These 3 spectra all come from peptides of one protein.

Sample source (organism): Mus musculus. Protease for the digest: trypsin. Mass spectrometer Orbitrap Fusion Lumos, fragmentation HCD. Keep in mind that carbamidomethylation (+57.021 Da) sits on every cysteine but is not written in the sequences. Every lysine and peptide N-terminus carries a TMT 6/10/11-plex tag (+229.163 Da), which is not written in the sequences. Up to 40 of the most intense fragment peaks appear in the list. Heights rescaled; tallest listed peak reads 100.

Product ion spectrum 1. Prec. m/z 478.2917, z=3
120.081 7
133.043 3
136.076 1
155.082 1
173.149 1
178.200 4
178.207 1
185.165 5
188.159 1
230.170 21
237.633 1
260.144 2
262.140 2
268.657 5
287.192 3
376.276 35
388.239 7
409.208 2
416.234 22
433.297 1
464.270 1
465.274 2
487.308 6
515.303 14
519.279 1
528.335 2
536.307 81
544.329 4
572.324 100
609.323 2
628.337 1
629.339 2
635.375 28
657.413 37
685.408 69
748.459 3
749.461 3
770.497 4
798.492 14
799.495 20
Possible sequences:
- GEVGLLVCK (99%)
Assignments:
| m/z | ion |
|---|---|
| 572.324 | b4 |
| 536.307 | y2 |
| 685.408 | b5 |
| 657.413 | a5 |
| 376.276 | y1 |
| 635.375 | y3 |
| 416.234 | b2 |
| 230.170 | intact tag |
| 515.303 | b3 |
| 798.492 | b6 |
| 388.239 | a2 |
| 487.308 | a3 |
| 268.657 | y2^2 |
| 544.329 | a4 |
| 770.497 | a6 |
| 287.192 | b1 |
| 748.459 | y4 |
| 133.043 | C(cam) immonium |
| 260.144 | y2-17^2 |
| 519.279 | y2-17 |

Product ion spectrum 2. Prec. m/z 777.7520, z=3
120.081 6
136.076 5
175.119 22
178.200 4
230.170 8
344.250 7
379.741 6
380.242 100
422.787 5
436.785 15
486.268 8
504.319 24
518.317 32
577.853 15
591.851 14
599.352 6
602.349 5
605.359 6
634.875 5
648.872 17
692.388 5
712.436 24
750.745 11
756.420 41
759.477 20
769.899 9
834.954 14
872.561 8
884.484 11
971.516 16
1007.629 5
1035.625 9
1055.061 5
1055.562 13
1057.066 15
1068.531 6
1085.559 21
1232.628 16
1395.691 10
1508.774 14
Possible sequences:
- KGDIYFNSGDLLM[Oxidation]IDR (99%)
Assignments:
| m/z | ion |
|---|---|
| 380.242 | b3^2 |
| 756.420 | prec-64^3 |
| 518.317 | b5^2 |
| 712.436 | y6-64 |
| 175.119 | y1 |
| 1085.559 | y10-64 |
| 759.477 | b3 |
| 648.872 | b7^2 |
| 1232.628 | y11-64 |
| 971.516 | y9-64 |
| 436.785 | b4^2 |
| 1508.774 | y13-64 |
| 834.954 | b11^2 |
| 591.851 | b6^2 |
| 884.484 | y8-64 |
| 1395.691 | y12-64 |
| 1035.625 | b5 |
| 769.899 | b10-17^2 |
| 230.170 | intact tag |
| 872.561 | b4 |
| 486.268 | y4-64 |
| 599.352 | y5-64 |
| 120.081 | F immonium |
| 136.076 | Y immonium |
| 1007.629 | a5 |
| 692.388 | b8^2 |

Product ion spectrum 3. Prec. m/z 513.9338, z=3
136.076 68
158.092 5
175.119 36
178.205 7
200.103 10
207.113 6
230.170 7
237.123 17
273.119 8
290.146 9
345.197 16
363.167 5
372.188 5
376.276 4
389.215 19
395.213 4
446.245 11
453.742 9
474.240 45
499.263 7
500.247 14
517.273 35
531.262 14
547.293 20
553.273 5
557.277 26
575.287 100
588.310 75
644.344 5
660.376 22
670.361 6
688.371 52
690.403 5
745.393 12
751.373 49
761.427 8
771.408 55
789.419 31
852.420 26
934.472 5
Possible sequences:
- DETLTYAQVDR (99%)
Assignments:
| m/z | ion |
|---|---|
| 575.287 | b3 |
| 588.310 | y5 |
| 136.076 | Y immonium |
| 771.408 | b5-18 |
| 688.371 | b4 |
| 751.373 | y6 |
| 474.240 | b2 |
| 175.119 | y1 |
| 517.273 | y4 |
| 789.419 | b5 |
| 852.420 | y7 |
| 557.277 | b3-18 |
| 660.376 | a4 |
| 547.293 | a3 |
| 389.215 | y3 |
| 345.197 | b1 |
| 500.247 | y4-17 |
| 446.245 | a2 |
| 200.103 | internal-AQ |
| 290.146 | y2 |
| 273.119 | y2-17 |
| 761.427 | a5 |
| 230.170 | intact tag |
| 499.263 | y4-18 |
| 670.361 | b4-18 |
| 372.188 | y3-17 |
| 934.472 | b6-18 |
| 158.092 | y1-17 |
| 363.167 | internal-YAQ |

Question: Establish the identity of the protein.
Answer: Long-chain fatty acid transport protein 2 (Slc27a2, O35488).

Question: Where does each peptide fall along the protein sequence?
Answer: DETLTYAQVDR (76-86), GEVGLLVCK (420-428), KGDIYFNSGDLLMIDR (456-471).

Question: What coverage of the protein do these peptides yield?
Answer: Covered: 36 of 620 residues = 6%.